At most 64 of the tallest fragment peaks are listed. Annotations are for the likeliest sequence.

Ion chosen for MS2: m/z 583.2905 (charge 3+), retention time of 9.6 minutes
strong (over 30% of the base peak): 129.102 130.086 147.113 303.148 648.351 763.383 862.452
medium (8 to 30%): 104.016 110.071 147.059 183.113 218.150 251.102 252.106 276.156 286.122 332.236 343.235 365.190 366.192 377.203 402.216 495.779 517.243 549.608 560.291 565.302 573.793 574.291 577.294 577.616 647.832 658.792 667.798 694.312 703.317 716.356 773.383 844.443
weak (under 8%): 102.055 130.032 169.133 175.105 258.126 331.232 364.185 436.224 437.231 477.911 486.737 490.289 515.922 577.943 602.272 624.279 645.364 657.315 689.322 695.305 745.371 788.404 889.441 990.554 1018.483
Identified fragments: 110.071 immonium H, 129.102 y1-H2O, 130.086 y1-NH3, 147.113 y1, 175.105 a2, 343.235 y3, 477.911 y13 3+, 486.737 b8 2+, 515.922 y14 3+, 549.608 y15 3+, 577.294 precursor-H2O 3+, 577.616 precursor-NH3 3+, 624.279 b11 2+, 645.364 y7, 647.832 y12 2+, 658.792 b12-H2O 2+, 667.798 b12 2+, 694.312 b13-H2O 2+, 703.317 b13 2+, 716.356 y13 2+
Candidate: TTNHYRAQMSGSAPVK (confidence 99%)
Mods: none
Theoretical neutral mass: 1746.8472 Da
Explained intensity: 36%
Bonds covered: 10 of 15
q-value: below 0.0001
Protein: Cell division protein FtsA (Amuc_1101, B2UR42)
Location: 254-269

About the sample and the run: Sample organism: Akkermansia muciniphila ATCC BAA-835. Experimental condition: strain: MucT (ATCC BAA-835); material: cells; medium: basal medium; treatment: vehicle control; time: 12 h. Peptides were produced with trypsin as the protease. Which instrument and fragmentation? Orbitrap Exploris 480 and HCD.